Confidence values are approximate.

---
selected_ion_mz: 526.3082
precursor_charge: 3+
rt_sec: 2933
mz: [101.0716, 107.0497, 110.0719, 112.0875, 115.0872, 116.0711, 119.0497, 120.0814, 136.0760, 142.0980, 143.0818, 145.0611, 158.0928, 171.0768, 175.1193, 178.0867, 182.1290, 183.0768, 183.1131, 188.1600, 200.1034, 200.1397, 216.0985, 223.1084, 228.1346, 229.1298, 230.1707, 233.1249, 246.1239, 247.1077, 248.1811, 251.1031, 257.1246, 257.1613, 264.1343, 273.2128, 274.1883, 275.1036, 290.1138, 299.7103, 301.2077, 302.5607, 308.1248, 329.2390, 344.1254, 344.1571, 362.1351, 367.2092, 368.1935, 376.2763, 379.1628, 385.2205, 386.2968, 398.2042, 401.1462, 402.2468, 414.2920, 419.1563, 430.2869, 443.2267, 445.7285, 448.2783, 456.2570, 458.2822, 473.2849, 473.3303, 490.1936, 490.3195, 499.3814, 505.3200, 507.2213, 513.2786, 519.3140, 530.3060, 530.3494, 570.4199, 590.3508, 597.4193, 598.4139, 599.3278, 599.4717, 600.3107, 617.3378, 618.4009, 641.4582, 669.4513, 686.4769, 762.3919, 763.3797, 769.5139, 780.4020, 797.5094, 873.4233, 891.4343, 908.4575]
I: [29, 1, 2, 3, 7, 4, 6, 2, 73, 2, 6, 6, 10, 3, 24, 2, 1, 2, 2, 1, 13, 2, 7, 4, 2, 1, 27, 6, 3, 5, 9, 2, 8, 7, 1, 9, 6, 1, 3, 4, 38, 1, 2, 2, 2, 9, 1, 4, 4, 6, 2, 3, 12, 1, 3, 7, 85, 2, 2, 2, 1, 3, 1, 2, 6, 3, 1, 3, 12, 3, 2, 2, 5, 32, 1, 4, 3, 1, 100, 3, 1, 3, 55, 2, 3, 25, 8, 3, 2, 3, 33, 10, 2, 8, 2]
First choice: (tmt)-ALIAAQYSGAQVR - 99%
Modified residues: a TMT 6/10/11-plex tag on the N-terminus
Theoretical neutral mass: 1575.8936 Da
Matched intensity: 84%
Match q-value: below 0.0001
Protein's organism: Mus musculus
Order taken from the database: I3-A4
Assignments: 101.07 imm Q, 112.09 imm R-17, 115.09 internal AA-28, 136.08 imm Y, 143.08 internal AA, 145.06 internal SG, 158.09 y1-17, 175.12 y1, 200.10 internal AQ, 200.14 internal QV-28, 216.10 internal SGA, 223.11 internal YS-28, 228.13 internal QV, 230.17 intact tag, 251.10 internal YS, 257.12 internal GAQ, 257.16 y2-17, 273.21 a1, 274.19 y2, 290.11 internal YSG-18, 301.21 b1, 308.12 internal YSG, 344.16 internal SGAQ, 379.16 internal QYS, 385.22 y3-17, 386.30 a2, 402.25 y3, 414.29 b2, 445.73 y8-18^2+, 456.26 y4-17, 473.28 y4, 499.38 a3, 513.28 y5-17, 530.31 y5, 570.42 a4, 598.41 b4, 599.33 y6-18, 600.31 y6-17, 617.34 y6, 641.46 a5, 669.45 b5, 762.39 y7-18, 763.38 y7-17, 769.51 a6, 780.40 y7, 797.51 b6, 891.43 y8-17, 908.46 y8

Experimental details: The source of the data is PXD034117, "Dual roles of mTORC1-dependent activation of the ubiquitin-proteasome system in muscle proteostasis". Sampled organism(s): Mus musculus. Sample details: material: skeletal muscle. Protease: trypsin. The peptides were measured on Q Exactive HF.